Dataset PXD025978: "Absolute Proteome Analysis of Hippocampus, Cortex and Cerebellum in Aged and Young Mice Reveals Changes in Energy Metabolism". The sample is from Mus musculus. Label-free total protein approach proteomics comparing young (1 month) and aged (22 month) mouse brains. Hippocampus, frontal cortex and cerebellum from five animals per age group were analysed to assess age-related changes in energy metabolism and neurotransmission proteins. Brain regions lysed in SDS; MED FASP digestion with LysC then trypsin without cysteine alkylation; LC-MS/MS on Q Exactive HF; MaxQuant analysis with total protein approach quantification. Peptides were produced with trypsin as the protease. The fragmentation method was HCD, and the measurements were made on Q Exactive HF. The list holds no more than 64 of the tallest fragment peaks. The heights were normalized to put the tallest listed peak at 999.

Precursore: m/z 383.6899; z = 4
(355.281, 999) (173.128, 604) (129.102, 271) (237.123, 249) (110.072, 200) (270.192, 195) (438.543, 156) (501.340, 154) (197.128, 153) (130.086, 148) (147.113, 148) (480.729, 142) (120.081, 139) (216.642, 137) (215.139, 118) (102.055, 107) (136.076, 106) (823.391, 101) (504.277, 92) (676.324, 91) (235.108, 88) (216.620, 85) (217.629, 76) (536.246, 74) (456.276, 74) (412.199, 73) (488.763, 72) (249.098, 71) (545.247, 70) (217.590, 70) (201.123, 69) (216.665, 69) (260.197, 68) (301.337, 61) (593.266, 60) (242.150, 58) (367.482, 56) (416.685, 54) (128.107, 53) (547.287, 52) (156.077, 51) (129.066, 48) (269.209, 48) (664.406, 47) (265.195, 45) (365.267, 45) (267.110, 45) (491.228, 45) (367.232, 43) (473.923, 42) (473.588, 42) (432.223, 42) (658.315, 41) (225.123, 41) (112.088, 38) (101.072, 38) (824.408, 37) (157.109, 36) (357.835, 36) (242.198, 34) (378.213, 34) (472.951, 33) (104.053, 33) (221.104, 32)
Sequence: SIELEHFEERDK, 0.99
Mods: none | Chemical formula: C66H102N18O24 | Calculated monoisotopic mass: 1530.7314 Da | Precursor mass error: -0.6 ppm | Bonds covered: 7 of 11 | Protein match: Serine/threonine-protein kinase DCLK2 (Dclk2, Q6PGN3) | Residues: 6-17 | Taxon: Mus musculus | Observed mass: 1530.730 Da | Order not fixed by the main ion series: S1-I2, E3-L4, E9-D11
Assignments: 102.055 is immonium E, 110.072 is immonium H, 112.088 is immonium R-NH3, 120.081 is immonium F, 129.102 is y1-H2O, 130.086 is y1-NH3, 147.113 is y1, 173.128 is a2, 201.123 is b2, 412.199 is y6++, 480.729 is y7++, 536.246 is y8-H2O++, 545.247 is y8++, 547.287 is y4, 658.315 is y5-H2O, 676.324 is y5, 823.391 is y6